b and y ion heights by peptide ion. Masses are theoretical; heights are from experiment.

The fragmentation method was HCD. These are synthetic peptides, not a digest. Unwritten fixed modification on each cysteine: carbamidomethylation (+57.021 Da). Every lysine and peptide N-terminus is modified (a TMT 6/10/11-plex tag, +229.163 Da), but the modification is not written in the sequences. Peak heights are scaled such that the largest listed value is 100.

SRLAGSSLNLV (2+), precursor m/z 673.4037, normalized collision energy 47
(118.086, 16.0) (y1)
(231.170, 30.0) (y2)
(317.202, 19.0) (b1)
(357.727, 9.0) (b5^2)
(401.243, 29.0) (b6^2)
(444.759, 100.0) (b7^2)
(473.303, 28.0) (b2)
(501.301, 25.0) (b8^2)
(515.306, 1.0) (y10^2)
(545.329, 2.0) (y5)
(558.322, 46.0) (b9^2)
(586.387, 5.0) (b3)
(657.424, 5.0) (b4)
(714.446, 6.0) (b5)
(801.478, 12.0) (b6)
(873.504, 4.0) (y9)
(888.510, 35.0) (b7)
(1001.594, 9.0) (b8)
(1115.637, 20.0) (b9)

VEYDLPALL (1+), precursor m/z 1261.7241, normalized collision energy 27
(329.239, 6.0) (b1)
(413.276, 6.0) (y4)
(458.281, 11.0) (b2)
(526.360, 2.0) (y5)
(621.345, 9.0) (b3)
(736.371, 78.0) (b4)
(849.456, 100.0) (b5)
(946.508, 6.0) (b6)
(1017.545, 19.0) (b7)
(1130.630, 31.0) (b8)

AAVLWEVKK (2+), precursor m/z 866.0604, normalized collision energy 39
(301.207, 56.0) (b1)
(372.244, 96.0) (b2)
(376.276, 37.0) (y1)
(471.313, 100.0) (b3)
(481.326, 5.0) (y4^2)
(574.366, 9.0) (y5^2)
(584.397, 67.0) (b4)
(630.908, 6.0) (y6^2)
(678.426, 8.0) (b8^2)
(680.442, 3.0) (y7^2)
(715.960, 5.0) (y8^2)
(733.534, 34.0) (y2)
(770.476, 17.0) (b5)
(832.602, 29.0) (y3)
(899.519, 29.0) (b6)
(961.645, 22.0) (y4)
(998.587, 11.0) (b7)
(1147.724, 27.0) (y5)
(1260.808, 19.0) (y6)
(1355.845, 4.0) (b8)
(1359.876, 6.0) (y7)
(1430.914, 6.0) (y8)

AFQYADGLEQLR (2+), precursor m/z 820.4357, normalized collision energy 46
(175.119, 91.0) (y1)
(288.203, 14.0) (y2)
(301.207, 100.0) (b1)
(416.262, 27.0) (y3)
(448.276, 57.0) (b2)
(545.304, 5.0) (y4)
(576.334, 86.0) (b3)
(658.388, 4.0) (y5)
(715.410, 70.0) (y6)
(739.398, 28.0) (b4)
(810.435, 9.0) (b5)
(830.437, 3.0) (y7)
(901.474, 4.0) (y8)
(925.462, 27.0) (b6)
(982.483, 26.0) (b7)
(1064.537, 3.0) (y9)
(1095.567, 3.0) (b8)
(1224.610, 1.0) (b9)

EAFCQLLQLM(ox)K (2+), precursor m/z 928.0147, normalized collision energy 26
(359.213, 97.0) (b1)
(376.276, 86.0) (y1)
(430.250, 70.0) (b2)
(523.311, 74.0) (y2)
(577.318, 75.0) (b3)
(636.395, 71.0) (y3)
(639.859, 6.0) (y8^2)
(737.349, 46.0) (b4)
(764.454, 85.0) (y4)
(865.408, 74.0) (b5)
(877.538, 80.0) (y5)
(978.492, 99.0) (b6)
(990.622, 40.0) (y6)
(1091.576, 100.0) (b7)
(1118.681, 21.0) (y7)
(1219.634, 89.0) (b8)
(1278.711, 47.0) (y8)
(1332.718, 69.0) (b9)
(1425.780, 28.0) (y9)
(1479.754, 32.0) (b10)
(1496.817, 45.0) (y10)

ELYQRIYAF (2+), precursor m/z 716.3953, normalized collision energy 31
(166.086, 24.2) (y1)
(237.123, 29.7) (y2)
(359.213, 78.0) (b1)
(400.187, 7.7) (y3)
(460.264, 100.0) (b5^2)
(472.297, 70.3) (b2)
(516.806, 30.8) (b6^2)
(598.337, 81.3) (b7^2)
(633.856, 85.7) (b8^2)
(635.360, 93.4) (b3)
(669.372, 14.3) (y5)
(763.419, 39.6) (b4)
(797.430, 17.6) (y6)
(919.520, 7.7) (b5)
(960.494, 38.5) (y7)
(1032.604, 3.3) (b6)
(1073.578, 75.8) (y8)
(1195.667, 5.5) (b7)
(1266.704, 4.4) (b8)

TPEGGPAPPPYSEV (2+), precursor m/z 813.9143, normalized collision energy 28
(331.218, 4.0) (b1)
(334.161, 2.0) (y3)
(557.313, 2.0) (b3)
(594.277, 4.0) (y5)
(614.335, 2.0) (b4)
(691.330, 13.0) (y6)
(768.409, 2.0) (b6)
(788.383, 62.0) (y7)
(839.446, 100.0) (b7)
(936.499, 6.0) (b8)
(1293.668, 3.0) (b11)
(1380.700, 1.0) (b12)